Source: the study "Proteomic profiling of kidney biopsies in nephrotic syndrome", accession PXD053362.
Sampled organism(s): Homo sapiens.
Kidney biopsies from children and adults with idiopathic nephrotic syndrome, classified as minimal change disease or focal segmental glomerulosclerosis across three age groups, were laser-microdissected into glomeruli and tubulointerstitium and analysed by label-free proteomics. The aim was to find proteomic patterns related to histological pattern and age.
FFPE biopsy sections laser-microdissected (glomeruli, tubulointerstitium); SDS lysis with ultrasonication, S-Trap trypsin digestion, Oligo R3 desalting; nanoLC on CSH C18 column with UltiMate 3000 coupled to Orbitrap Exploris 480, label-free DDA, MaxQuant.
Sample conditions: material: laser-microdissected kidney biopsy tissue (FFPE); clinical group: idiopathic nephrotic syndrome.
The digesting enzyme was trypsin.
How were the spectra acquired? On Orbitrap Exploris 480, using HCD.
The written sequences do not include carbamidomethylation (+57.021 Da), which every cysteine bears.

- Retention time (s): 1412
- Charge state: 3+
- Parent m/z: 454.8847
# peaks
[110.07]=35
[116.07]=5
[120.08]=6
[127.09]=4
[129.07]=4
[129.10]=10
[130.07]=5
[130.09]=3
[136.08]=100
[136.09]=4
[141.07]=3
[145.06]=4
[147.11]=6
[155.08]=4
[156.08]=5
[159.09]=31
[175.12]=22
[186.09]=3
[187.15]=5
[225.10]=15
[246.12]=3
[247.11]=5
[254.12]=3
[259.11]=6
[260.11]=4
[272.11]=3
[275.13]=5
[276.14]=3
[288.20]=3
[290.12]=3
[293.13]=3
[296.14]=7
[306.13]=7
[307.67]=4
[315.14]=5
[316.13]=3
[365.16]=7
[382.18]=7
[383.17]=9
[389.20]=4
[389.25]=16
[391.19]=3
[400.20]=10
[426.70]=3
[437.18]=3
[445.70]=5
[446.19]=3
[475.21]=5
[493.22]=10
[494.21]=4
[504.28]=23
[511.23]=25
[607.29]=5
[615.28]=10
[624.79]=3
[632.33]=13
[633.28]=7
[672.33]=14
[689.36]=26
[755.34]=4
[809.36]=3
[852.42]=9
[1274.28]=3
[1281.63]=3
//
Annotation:
175.12,y1 +R
288.20,y2 +I
389.25,y3 +T
504.28,y4 +D
632.33,y5 +Q
689.36,y6 +G
852.42,y7 +Y
225.10,b2 +HS
296.14,b3 +A
383.17,b4 +S
511.23,b5 +Q
307.67,y5-18^2+
672.33,y6-17
365.16,b4-18
493.22,b5-18
494.21,b5-17
247.11,b5-18^2+
186.09,int GQ
110.07,H immonium
136.08,Y immonium
Peptide call: HSASQYGQDTIR (confident, 99%)
Formula: C56H87N19O21
Calculated mass: 1361.6324 Da
Error: -0.1 ppm
Share of listed intensity explained: 61%
From protein: Filaggrin (FLG, P20930)
Species: Homo sapiens
Order taken from the database: H1-S2